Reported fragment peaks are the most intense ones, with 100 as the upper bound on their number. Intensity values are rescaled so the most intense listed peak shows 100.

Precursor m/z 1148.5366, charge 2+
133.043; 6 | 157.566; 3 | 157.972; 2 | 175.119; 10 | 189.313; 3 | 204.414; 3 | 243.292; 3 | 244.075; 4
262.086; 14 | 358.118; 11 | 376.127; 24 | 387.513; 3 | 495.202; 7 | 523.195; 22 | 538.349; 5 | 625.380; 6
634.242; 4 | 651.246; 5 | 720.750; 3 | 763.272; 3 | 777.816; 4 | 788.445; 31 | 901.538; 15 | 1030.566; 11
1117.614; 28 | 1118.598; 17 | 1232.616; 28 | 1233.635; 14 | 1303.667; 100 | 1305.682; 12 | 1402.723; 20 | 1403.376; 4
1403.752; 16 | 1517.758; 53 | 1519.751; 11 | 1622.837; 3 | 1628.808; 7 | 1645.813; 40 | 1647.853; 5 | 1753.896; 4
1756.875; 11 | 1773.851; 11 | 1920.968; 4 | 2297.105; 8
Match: C[Carbamidomethyl]TNFQQDVADSEIYSHLLR
Conf.: confident
Modified residues: carbamidomethylation on C1; Formula: C98H150N28O34S; Monoisotopic mass: 2295.0590 Da; Share of listed intensity explained: 79%; Backbone bonds with an ion: 15 of 18; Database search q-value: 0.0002; From protein: Plastin-3 (LOC113498282, A0A7E5W093); Location: 299-317; Protein's organism: Trichoplusia ni; Neutral mass: 2295.059 Da; Stretches of unproven order: C1-T2, H16-L18
Assigned peaks: {"133.043": "a_1", "175.119": "y_1", "244.075": "b_2-H2O", "262.086": "b_2", "358.118": "b_3-H2O", "376.127": "b_3", "495.202": "a_4", "523.195": "b_4", "538.349": "y_4", "625.380": "y_5", "651.246": "b_5", "788.445": "y_6", "901.538": "y_7", "1030.566": "y_8", "1117.614": "y_9", "1232.616": "y_10", "1303.667": "y_11", "1402.723": "y_12", "1517.758": "y_13", "1628.808": "y_14-NH3", "1645.813": "y_14", "1756.875": "y_15-NH3", "1773.851": "y_15", "1920.968": "y_16"}

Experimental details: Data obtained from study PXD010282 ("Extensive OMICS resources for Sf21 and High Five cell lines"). The study's record names Spodoptera frugiperda and Trichoplusia ni. The peptides come from proteins digested with trypsin. Peaks come from MaxQuant's processed lists, in which most multiply charged fragments are given as 1+.